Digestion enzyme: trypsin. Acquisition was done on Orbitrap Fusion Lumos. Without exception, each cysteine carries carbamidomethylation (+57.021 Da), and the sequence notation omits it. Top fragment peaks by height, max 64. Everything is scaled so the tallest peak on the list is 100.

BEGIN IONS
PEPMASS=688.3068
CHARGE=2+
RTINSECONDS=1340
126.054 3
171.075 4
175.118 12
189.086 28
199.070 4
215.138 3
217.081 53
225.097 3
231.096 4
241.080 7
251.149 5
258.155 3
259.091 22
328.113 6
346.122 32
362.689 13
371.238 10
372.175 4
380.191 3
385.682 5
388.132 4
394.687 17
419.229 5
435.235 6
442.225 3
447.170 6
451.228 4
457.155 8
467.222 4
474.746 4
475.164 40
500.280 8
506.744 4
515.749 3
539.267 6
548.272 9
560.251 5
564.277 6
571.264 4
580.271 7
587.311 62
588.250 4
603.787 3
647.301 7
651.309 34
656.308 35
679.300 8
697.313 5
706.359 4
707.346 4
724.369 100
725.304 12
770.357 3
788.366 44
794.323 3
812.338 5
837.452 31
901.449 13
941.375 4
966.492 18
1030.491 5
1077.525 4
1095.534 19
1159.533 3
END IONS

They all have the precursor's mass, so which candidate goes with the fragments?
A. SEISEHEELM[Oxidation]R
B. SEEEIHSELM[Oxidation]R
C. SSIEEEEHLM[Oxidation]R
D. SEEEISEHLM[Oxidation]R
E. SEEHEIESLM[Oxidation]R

B: SEEEIHSELM[Oxidation]R.

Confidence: 0.99
Annotation: {"175.118": "y1", "435.235": "y3", "564.277": "y4", "651.309": "y5", "788.366": "y6", "394.687": "y6++", "901.449": "y7", "451.228": "y7++", "1030.491": "y8", "515.749": "y8++", "1159.533": "y9", "580.271": "y9++", "217.081": "b2", "346.122": "b3", "475.164": "b4", "588.250": "b5", "725.304": "b6", "812.338": "b7", "941.375": "b8", "258.155": "y2-CH4SO", "371.238": "y3-CH4SO", "500.280": "y4-CH4SO", "587.311": "y5-CH4SO", "724.369": "y6-CH4SO", "770.357": "y6-H2O", "362.689": "y6-CH4SO++", "385.682": "y6-H2O++", "837.452": "y7-CH4SO", "419.229": "y7-CH4SO++", "442.225": "y7-H2O++", "966.492": "y8-CH4SO", "506.744": "y8-H2O++", "1095.534": "y9-CH4SO", "548.272": "y9-CH4SO++", "571.264": "y9-H2O++", "199.070": "b2-H2O", "328.113": "b3-H2O", "457.155": "b4-H2O", "794.323": "b7-H2O", "189.086": "a2", "447.170": "a4", "560.251": "a5", "697.313": "a6", "656.308": "precursor-CH4SO++", "679.300": "precursor-H2O++", "225.097": "int(HS)", "231.096": "int(EE-CO)", "241.080": "int(EE-H2O)", "251.149": "int(IH)", "259.091": "int(EE)", "372.175": "int(EEI)", "380.191": "int(EIH)", "388.132": "int(EEE)", "467.222": "int(EIHS)"}